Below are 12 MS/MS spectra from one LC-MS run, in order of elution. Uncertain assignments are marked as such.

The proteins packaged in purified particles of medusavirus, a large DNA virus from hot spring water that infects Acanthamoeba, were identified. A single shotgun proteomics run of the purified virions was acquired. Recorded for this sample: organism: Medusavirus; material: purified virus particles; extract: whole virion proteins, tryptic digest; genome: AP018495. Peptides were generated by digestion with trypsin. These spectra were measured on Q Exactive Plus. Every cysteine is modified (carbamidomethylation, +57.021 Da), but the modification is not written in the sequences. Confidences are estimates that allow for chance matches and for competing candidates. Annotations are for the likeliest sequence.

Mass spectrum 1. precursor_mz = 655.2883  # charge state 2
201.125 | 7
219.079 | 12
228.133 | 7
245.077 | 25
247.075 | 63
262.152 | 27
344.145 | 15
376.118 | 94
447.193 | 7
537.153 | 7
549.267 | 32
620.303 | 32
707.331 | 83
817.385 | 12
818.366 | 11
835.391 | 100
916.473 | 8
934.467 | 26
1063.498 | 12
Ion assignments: nothing assigned
Best hit: no reliable match

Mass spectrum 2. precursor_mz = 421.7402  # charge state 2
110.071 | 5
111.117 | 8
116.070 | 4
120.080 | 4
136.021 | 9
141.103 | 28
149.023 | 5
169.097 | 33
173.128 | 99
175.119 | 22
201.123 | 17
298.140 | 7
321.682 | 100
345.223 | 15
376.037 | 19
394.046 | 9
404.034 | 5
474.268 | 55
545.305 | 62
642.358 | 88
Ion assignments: 321.682 (y6++); 173.128 (a2+); 642.358 (y6+); 545.305 (y5+); 474.268 (y4+); 169.097 (internal-PA); 141.103 (internal-PA-CO); 175.119 (y1+); 201.123 (b2+); 345.223 (y3+); 298.140 (internal-PAE)
Best hit: SLPAEIGR (confidence 0.90)
Intensity explained: 89%

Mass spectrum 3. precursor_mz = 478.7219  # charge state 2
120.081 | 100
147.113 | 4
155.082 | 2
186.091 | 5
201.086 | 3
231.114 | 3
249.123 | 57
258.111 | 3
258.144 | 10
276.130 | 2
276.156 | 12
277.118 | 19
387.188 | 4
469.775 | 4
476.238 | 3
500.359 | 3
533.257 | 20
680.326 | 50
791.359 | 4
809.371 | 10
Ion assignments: 120.081 (Imm-F); 249.123 (a2+); 680.326 (y6+); 533.257 (y5+); 277.118 (b2+); 276.156 (y2+); 809.371 (y7+); 258.144 (y2-H2O+); 791.359 (y7-H2O+); 387.188 (y3-H2O+); 147.113 (y1+); 476.238 (y4+); 201.086 (internal-AE); 258.111 (internal-GAE)
Best hit: FEFGAEEK (confidence 0.95)
Intensity explained: 94%

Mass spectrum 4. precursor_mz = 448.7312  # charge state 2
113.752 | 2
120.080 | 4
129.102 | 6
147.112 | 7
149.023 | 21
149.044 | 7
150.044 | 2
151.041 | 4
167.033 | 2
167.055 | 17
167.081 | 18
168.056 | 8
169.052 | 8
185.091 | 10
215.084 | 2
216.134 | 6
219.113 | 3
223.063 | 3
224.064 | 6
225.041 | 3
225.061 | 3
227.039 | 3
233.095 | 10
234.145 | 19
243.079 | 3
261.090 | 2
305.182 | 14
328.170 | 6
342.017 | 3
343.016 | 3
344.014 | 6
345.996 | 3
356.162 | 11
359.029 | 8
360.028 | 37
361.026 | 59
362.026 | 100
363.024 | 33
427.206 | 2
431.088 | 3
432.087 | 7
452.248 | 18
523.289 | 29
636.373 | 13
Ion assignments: 523.289 (y5+); 234.145 (y2+); 452.248 (y4+); 305.182 (y3+); 636.373 (y6+); 356.162 (b3-H2O+); 233.095 (a2+); 147.112 (y1+); 129.102 (y1-H2O+); 216.134 (y2-H2O+); 120.080 (Imm-F); 243.079 (b2-H2O+); 261.090 (b2+); 427.206 (b4-H2O+)
Best hit: EMIAFASK (confidence 0.98)
Intensity explained: 27%

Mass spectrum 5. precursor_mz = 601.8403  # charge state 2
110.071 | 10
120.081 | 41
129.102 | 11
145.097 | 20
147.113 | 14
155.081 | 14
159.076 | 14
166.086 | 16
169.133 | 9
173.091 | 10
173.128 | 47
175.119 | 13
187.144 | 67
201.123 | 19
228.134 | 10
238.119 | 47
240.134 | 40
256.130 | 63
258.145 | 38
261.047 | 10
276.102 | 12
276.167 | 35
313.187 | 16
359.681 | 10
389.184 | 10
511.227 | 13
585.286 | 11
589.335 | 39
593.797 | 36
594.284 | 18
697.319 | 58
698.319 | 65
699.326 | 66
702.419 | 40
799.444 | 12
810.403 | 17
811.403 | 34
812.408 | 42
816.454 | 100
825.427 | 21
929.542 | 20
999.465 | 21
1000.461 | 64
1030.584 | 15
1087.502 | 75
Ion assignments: nothing assigned
Best hit: unassigned

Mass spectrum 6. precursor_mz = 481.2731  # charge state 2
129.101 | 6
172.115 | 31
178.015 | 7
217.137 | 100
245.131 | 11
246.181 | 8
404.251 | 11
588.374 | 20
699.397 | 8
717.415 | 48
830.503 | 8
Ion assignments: 217.137 (a2+); 717.415 (y7+); 588.374 (y6+); 245.131 (b2+); 404.251 (y4+); 830.503 (y8+); 246.181 (y2+); 699.397 (y7-H2O+); 129.101 (y1-H2O+)
Best hit: MLEALSAVK (confidence 0.95)
Intensity explained: 85%

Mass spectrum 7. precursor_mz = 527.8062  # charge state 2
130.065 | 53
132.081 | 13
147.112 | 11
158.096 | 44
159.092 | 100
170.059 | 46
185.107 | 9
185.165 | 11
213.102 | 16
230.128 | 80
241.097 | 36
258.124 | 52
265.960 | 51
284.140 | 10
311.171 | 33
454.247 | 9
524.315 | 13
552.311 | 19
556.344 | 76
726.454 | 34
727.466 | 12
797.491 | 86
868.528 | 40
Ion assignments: 159.092 (Imm-W); 797.491 (y9+); 230.128 (a2+); 556.344 (y6+); 258.124 (b2+); 868.528 (y10+); 726.454 (y8+); 311.171 (internal-PAAA); 147.112 (y1+)
Best hit: WAAGLPAAAVK (confidence 0.98)
Intensity explained: 60%

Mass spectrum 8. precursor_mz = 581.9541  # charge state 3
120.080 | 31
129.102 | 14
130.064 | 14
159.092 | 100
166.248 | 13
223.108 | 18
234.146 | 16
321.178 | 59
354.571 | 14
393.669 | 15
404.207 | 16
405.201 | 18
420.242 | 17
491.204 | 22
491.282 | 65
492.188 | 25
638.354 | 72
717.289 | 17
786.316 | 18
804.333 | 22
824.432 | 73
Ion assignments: 159.092 (Imm-W); 824.432 (y7+); 638.354 (y6+); 491.282 (y5+); 321.178 (y3+); 120.080 (Imm-F); 492.188 (b4-NH3+); 804.333 (b7-NH3+); 491.204 (b4-H2O+); 420.242 (y4+); 404.207 (y7-NH3++); 234.146 (y2+); 129.102 (y1-H2O+)
Best hit: QNEHPQSVWFAVSSK (confidence 0.90)
Intensity explained: 81%

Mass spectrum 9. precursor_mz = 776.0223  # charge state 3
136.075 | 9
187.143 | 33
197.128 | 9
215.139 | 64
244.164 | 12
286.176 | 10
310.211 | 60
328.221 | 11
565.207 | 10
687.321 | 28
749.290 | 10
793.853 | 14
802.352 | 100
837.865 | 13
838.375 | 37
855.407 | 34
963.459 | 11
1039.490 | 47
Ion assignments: nothing assigned
Best hit: no confident match

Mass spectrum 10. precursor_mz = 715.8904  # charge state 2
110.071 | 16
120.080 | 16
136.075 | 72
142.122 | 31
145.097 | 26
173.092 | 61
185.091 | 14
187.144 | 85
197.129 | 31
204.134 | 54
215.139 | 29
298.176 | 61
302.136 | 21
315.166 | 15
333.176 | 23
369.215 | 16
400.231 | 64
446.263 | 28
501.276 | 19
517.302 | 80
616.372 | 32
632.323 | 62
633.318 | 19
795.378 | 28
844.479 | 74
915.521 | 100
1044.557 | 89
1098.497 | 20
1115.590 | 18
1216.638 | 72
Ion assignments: nothing assigned
Best hit: unassigned

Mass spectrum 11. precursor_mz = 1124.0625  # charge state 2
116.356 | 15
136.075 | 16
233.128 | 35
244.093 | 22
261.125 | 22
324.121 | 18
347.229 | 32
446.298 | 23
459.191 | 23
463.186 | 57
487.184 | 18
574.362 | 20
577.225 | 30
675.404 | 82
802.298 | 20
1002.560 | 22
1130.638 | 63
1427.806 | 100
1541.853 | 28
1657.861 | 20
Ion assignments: 1427.806 (y13+); 675.404 (y6+); 1130.638 (y10+); 463.186 (internal-DPYS); 233.128 (internal-PY-CO); 347.229 (y3+); 577.225 (internal-PYSDN); 1541.853 (y14+); 446.298 (y4+); 244.093 (b2+); 261.125 (internal-PY); 802.298 (b7-H2O+); 487.184 (b4-NH3+); 324.121 (b3-NH3+); 136.075 (Imm-Y)
Best hit: QDPYSDNPTVQDLVTQVSLK (confidence 0.90)
Intensity explained: 85%

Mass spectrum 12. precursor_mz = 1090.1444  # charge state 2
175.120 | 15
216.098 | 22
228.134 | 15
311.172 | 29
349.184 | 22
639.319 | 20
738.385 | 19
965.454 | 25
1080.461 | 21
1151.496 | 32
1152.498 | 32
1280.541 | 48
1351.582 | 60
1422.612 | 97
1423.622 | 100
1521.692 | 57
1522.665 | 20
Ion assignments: nothing assigned
Best hit: unknown